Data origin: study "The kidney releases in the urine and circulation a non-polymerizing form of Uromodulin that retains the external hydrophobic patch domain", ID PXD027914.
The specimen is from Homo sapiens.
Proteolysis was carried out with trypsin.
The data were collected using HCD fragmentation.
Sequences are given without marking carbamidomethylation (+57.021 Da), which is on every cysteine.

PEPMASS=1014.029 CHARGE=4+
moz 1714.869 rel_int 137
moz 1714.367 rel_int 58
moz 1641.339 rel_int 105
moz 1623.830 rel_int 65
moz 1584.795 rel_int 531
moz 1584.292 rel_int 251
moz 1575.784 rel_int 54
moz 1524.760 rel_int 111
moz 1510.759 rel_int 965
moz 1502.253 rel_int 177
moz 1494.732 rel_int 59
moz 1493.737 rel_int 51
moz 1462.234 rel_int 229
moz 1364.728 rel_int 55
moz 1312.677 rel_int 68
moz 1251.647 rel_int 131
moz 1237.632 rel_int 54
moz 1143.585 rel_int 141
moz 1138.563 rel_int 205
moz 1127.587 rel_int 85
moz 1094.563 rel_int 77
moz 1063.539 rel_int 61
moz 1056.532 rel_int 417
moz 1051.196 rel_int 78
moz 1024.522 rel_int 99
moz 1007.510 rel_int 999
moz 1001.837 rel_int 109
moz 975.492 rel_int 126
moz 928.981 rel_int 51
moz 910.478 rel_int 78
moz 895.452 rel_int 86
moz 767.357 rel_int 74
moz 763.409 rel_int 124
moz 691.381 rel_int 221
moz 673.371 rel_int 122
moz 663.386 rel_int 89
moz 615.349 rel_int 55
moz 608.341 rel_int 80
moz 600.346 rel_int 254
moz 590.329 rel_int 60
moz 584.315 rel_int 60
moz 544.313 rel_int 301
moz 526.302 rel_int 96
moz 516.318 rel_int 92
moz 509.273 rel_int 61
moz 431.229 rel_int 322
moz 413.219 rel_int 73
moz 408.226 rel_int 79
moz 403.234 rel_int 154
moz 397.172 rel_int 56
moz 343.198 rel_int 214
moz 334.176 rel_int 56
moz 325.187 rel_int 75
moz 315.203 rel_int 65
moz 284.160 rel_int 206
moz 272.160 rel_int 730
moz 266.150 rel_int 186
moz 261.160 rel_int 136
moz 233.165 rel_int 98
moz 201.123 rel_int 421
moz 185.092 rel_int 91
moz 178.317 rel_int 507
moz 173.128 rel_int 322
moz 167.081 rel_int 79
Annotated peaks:
  600.346 y5
  763.409 y6 +Y
  910.478 y7 +F
  1024.522 y8 +N
  1138.563 y9 +N
  1251.647 y10 +L
  1364.728 y11 +L
  1524.760 y12 +C
  1623.830 y13 +V
  1063.539 y19++
  1127.587 y20++ +K
  1312.677 y23++ +EQL
  1462.234 y26++ +PSD
  1510.759 y27++ +P
  1007.510 y27+++
  1584.292 y28++ +F
  1056.532 y28+++
  1714.367 y30++ +FI
  1237.632 y33+++ +PSV
  201.123 b2 +TV
  272.160 b3 +A
  343.198 b4 +A
  1502.253 y27-NH3++
  1575.784 y28-NH3++
  325.187 b4-H2O
  509.273 b6-H2O
  608.341 b7-H2O
  173.128 a2
  315.203 a4
  167.081 internal PS-H2O
  185.092 internal PS
  233.165 internal FI-CO
  261.160 internal FI
  266.150 internal PSV-H2O
  284.160 internal PSV
  334.176 internal SVF
  397.172 internal PPSD
  408.226 internal FIF
  431.229 internal PSVF
  544.313 internal PSVFI
  691.381 internal PSVFIF
  1584.795 y28++ M+1
  1714.869 y30++ M+1
Matches:
1. TVAAPSVFIFPPSDEQLKSGTASVVCLLNNFYPREAK - 0.99
PTMs: only the fixed ones; Chemical formula: C184H286N46O55S; Theoretical neutral mass: 4052.0717 Da; Share of listed intensity explained: 80%; Residues the ladder does not order: T1-V2, P5-V7, F8-I9, P12-D14, E15-L17, S19-V24, P33-K37